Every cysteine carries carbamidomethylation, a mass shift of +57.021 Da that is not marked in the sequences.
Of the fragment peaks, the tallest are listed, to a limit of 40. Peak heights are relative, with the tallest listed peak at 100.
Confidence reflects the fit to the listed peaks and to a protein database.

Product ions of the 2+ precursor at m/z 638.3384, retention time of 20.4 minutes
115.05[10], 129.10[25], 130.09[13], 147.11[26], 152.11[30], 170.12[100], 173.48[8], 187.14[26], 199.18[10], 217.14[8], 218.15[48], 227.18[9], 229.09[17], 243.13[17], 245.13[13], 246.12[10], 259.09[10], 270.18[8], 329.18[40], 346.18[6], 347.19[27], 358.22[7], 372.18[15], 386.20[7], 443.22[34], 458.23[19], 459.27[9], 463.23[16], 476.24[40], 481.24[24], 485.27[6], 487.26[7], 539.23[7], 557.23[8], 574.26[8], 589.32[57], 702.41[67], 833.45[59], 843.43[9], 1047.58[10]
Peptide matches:
* GGNK[+86.0368]MIIEEAK (90%)
Modified residues: hydroxyisobutyrylation on K4; Elemental formula: C54H94N14O19S; Monoisotopic mass: 1274.6540 Da; Intensity explained: 71%; Bond coverage: 9 of 10; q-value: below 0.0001; Protein match: T-complex protein 1 subunit epsilon (Cct5, P80316); Precursor neutral mass: 1274.662 Da
Matched peaks: y1 = 147.11, y2 = 218.15, y3 = 347.19, y4 = 476.24, y5 = 589.32, y6 = 702.41, y7 = 833.45, y8 = 1047.58, b2 = 115.05, b3 = 229.09, b4 = 443.22, y1-H2O = 129.10, y1-NH3 = 130.09, y3-H2O = 329.18, y4-H2O = 458.23, b5-NH3 = 557.23, int. II-CO = 199.18, int. MI-CO = 217.14, int. II = 227.18, int. IE = 243.13, int. MI = 245.13, int. EE = 259.09, int. K[+86.0368]M = 346.18, int. MII = 358.22, int. IEE = 372.18, int. GNK[+86.0368] = 386.20, int. IIEE = 485.27, int. MIIE = 487.26

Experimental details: The biological source of the sample is Mus musculus. Cleaved with trypsin. Mass spectrometer: Q Exactive Plus. Fragmentation method: HCD.